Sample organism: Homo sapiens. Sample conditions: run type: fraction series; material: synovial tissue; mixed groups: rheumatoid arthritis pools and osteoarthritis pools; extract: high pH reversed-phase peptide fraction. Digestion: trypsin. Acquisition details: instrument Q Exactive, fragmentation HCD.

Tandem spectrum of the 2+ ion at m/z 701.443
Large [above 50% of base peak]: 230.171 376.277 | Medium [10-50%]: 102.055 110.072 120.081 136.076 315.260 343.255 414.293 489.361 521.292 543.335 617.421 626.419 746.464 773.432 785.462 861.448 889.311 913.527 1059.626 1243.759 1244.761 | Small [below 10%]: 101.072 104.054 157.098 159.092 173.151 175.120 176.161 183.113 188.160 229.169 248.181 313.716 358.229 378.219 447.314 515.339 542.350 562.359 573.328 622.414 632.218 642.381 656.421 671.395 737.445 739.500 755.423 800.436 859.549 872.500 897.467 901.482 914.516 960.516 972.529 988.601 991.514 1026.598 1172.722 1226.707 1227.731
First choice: [+229.1629]-LDLDVAGLK[+229.1629]
Estimated probability: 0.65
Also possible: [+229.1629]-IEAQELLK[+229.1629] - 0.20; something unlisted - 0.15
Matched peaks, taking the likeliest candidate:
tag ion 230.171
y1 376.277
y2 489.361
b1 343.255
b5 785.462
a1 315.260
y8 1059.626
b7 913.527
y4 617.421
b8 1026.598